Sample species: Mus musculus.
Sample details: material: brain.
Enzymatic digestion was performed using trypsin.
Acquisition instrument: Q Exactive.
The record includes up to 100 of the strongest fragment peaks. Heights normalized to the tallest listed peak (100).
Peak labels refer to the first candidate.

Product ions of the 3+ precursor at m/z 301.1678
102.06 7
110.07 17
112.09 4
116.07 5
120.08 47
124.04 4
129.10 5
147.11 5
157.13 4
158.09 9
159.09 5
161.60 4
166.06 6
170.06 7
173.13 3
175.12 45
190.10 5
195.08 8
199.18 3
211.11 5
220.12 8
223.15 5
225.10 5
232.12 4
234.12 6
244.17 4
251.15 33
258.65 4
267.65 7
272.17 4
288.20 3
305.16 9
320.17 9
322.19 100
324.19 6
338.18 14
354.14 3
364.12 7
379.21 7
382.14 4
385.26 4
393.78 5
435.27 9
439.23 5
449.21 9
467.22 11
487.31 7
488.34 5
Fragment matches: 175.12 is y1 +R, 322.19 is y2 +F, 161.60 is y2++, 435.27 is y3 +L, 251.15 is b2 +LH, 338.18 is b3 +S, 467.22 is b4 +E, 158.09 is y1-NH3, 305.16 is y2-NH3, 320.17 is b3-H2O, 449.21 is b4-H2O, 223.15 is a2, 439.23 is a4, 225.10 is internal HS, 354.14 is internal HSE, 102.06 is E immonium, 110.07 is H immonium, 112.09 is R-NH3 immonium, 120.08 is F immonium
Assignment: LHSELFR
Estimated probability: 0.95
Modified residues: none | Formula: C41H64N12O11 | Theoretical neutral mass: 900.4818 Da | Share of listed intensity explained: 70% | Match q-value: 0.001 | Protein: BTB/POZ domain-containing protein 17 (Btbd17, Q9DB72) | Location: 89-95 | Measured neutral mass: 900.482 Da | Peptide ends: one end was not made by the enzyme | Order taken from the database: L1-H2